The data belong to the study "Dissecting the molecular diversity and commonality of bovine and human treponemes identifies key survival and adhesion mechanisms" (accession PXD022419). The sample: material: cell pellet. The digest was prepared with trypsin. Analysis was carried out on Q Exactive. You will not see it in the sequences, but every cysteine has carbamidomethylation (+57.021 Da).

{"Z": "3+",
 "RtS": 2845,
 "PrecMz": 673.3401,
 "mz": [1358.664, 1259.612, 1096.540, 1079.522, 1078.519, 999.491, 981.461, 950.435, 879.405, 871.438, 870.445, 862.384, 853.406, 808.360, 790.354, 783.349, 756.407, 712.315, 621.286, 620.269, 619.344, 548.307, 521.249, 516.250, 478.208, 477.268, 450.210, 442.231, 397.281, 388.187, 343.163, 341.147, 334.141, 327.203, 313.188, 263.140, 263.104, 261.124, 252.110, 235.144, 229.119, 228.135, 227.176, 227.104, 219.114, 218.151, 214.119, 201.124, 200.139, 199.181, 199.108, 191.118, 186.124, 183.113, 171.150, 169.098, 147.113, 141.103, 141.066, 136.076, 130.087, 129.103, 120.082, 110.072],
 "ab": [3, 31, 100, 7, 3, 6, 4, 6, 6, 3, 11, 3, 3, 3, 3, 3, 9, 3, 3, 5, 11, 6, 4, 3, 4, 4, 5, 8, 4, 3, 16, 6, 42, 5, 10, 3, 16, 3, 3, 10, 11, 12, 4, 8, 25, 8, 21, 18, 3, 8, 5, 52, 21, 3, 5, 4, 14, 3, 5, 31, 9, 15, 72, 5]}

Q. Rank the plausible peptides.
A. AFDLNVVYPENHAASTAAK, probability 0.99

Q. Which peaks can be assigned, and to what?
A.
- 1096.540: y11
- 120.082: immonium F
- 191.118: a2
- 334.141: b3
- 136.076: immonium Y
- 1259.612: y12
- 219.114: b2
- 186.124: NV-CO internal
- 214.119: NV internal
- 201.124: y2-NH3
- 343.163: DLN internal
- 263.104: FD internal
- 129.103: y1-H2O
- 147.113: y1
- 228.135: LN internal
- 870.445: y9
- 229.119: DL internal
- 619.344: y7
- 235.144: VY-CO internal
- 313.188: NVV internal
- 756.407: y8
- 130.087: y1-NH3
- 218.151: y2
- 442.231: DLNV internal
- 227.104: PE internal
- 1079.522: y11-NH3
- 548.307: y6
- 999.491: y10
- 341.147: PEN internal
- 199.108: PE-CO internal
- 110.072: immonium H
- 327.203: LNV internal
- 477.268: y5
- 478.208: PENH internal
- 252.110: NH internal
- 200.139: y2-H2O
- 261.124: YP internal
- 1358.664: y13
- 263.140: VY internal

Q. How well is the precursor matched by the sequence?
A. Computed m/z 673.3374, giving +3.9 ppm error.

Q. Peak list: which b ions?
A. b2 and b3.